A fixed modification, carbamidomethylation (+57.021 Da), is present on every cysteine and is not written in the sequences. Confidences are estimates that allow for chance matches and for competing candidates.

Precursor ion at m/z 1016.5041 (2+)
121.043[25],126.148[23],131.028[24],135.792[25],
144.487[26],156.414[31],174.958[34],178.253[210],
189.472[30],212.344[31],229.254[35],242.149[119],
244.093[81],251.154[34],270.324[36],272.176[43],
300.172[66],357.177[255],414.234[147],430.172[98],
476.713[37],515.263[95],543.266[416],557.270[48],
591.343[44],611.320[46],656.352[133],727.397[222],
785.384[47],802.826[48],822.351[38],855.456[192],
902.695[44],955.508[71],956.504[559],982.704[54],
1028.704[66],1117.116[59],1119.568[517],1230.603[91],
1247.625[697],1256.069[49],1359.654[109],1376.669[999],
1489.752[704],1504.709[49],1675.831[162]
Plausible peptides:
* IDQWLEQYTQAIETAGR[+10.0083] (high, 99%)
PTMs: a heavy SILAC label on R17
Molecular formula: C83[13C]6H136N20[15N]4O30
Error: -0.0 ppm
Matched intensity: 50%
Backbone bonds with an ion: 8 of 16
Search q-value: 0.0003
From protein: Lymphocyte-specific protein 1 (LSP1, P33241)
Position in protein: 227-243
Organism: Homo sapiens
Precursor neutral mass: 2030.994 Da
Ion assignments: 1247.63: y11, 956.50: y9, 1119.57: y10, 357.18: b3, 727.40: y7, 855.46: y8, 1675.83: y14, 414.23: y4, 242.15: y2, 1359.65: y12-NH3, 430.17: internal-DQW, 1230.60: y11-NH3, 244.09: internal-DQ, 300.17: internal-WL, 557.27: internal-QWLE, 785.38: b6, 272.18: internal-WL-CO

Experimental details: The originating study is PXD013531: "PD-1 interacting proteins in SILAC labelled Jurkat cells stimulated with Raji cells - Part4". The biological material was derived from Homo sapiens. The study identifies proteins that interact with PD-1 in Jurkat T cells expressing Twin-Strep-tagged PD-1 after contact with SILAC heavy-labelled Raji B cells, expressing or lacking PD-L1, that present the superantigen SEE. Cells were analysed before stimulation and after 2 min of stimulation, in three independent replicates. Sample details: strain: Jurkat T cells with heavy-labelled Raji B cells; material: PD-1-OST affinity-purified complexes from cell lysate; extract: Strep-Tactin affinity purification. For digestion, trypsin was used. The mass spectrometer was Orbitrap Fusion Lumos. Multiply charged fragments may be listed at their singly charged m/z, since the data were charge-deconvoluted.